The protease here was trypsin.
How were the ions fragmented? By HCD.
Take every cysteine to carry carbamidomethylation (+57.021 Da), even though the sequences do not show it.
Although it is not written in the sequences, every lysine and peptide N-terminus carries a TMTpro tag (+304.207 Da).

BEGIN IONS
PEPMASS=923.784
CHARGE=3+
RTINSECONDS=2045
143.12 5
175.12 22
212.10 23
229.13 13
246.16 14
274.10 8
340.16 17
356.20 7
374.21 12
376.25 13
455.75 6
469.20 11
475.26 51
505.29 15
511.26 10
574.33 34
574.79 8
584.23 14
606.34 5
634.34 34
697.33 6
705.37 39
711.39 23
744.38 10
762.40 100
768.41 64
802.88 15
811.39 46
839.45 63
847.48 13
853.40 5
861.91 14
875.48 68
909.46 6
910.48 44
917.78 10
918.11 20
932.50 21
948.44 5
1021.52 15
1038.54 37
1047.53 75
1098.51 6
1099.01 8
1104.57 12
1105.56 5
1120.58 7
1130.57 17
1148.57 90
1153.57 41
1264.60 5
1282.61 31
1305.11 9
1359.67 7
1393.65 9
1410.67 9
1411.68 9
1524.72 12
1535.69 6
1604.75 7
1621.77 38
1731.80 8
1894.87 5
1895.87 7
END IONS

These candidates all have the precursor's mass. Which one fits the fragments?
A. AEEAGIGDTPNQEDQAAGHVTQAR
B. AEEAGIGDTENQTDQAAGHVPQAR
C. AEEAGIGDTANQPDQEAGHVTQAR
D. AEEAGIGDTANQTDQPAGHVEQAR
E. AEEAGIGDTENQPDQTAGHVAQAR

A fits best. b and y ions matched to peaks: 32 for A, 16 for B, 23 for C, 16 for D and 21 for E.

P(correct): 99%
Fragment ions:
762.40 → b5
1148.57 → b9
1047.53 → b8
875.48 → b6
768.41 → y7
839.45 → y8
475.26 → y4
811.39 → y15^2
910.48 → y9
1153.57 → y11
705.37 → b4
1621.77 → y15
1038.54 → y10
634.34 → b3
574.33 → y5
1282.61 → y12
711.39 → y6
212.10 → int(PN)
175.12 → y1
932.50 → b7
918.11 → p-NH3^3
1130.57 → b9-H2O
340.16 → int(PNQ)
505.29 → b2
1021.52 → y10-NH3
802.88 → y15-NH3^2
861.91 → y16^2
584.23 → int(PNQED)
246.16 → y2
376.25 → b1
229.13 → y2-NH3
847.48 → a6
1524.72 → y14
374.21 → y3
469.20 → int(PNQE)
744.38 → b5-H2O
511.26 → y10-NH3^2
917.78 → p-H2O^3
1393.65 → y13-NH3
1411.68 → y13 M+1
1410.67 → y13
1099.01 → b19^2 M+1
1731.80 → b14
274.10 → int(GDT)
1359.67 → b11
1120.58 → a9
1895.87 → y18 M+1
1604.75 → y15-NH3
356.20 → y6^2
455.75 → y9^2
1098.51 → b19^2
697.33 → y13-NH3^2
1894.87 → y18
1264.60 → y12-H2O
853.40 → y16-NH3^2
606.34 → a3